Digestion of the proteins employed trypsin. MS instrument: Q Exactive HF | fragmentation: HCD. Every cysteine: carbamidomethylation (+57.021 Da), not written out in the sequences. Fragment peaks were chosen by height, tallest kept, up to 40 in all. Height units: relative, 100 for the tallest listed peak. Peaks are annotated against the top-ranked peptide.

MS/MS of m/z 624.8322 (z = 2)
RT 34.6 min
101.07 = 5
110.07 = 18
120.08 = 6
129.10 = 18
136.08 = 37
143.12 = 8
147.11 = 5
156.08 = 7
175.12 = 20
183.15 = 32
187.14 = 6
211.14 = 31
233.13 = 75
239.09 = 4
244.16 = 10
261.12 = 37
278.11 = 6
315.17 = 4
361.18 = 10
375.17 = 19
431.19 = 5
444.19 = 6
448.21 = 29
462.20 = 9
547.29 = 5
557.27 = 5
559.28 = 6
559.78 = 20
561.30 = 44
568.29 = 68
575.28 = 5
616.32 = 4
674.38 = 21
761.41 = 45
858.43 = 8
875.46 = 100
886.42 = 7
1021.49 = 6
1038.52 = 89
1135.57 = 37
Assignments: 136.08: immonium Y | 175.12: y1 | 183.15: a2 | 211.14: b2 | 233.13: internal PY-CO | 261.12: internal PY | 278.11: internal YN | 315.17: internal NSL | 361.18: y3 | 375.17: internal PYN | 431.19: y4-NH3 | 448.21: y4 | 462.20: internal PYNS | 547.29: a5 | 557.27: b5-H2O | 559.28: y10-H2O++ | 559.78: y10-NH3++ | 561.30: y5 | 568.29: y10++ | 575.28: b5 | 616.32: prec-NH3++ | 674.38: y6 | 761.41: y7 | 858.43: y8-NH3 | 875.46: y8 | 1021.49: y9-NH3 | 1038.52: y9 | 1135.57: y10
Possible sequences: {"IPYNSLISGER": 0.99}
Chemical formula: C55H89N15O18 | Calculated monoisotopic mass: 1247.6510 Da | Mass error: -0.9 ppm | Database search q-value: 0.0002 | Neutral mass: 1247.650 Da | Residues whose order the peaks leave open: G9-E10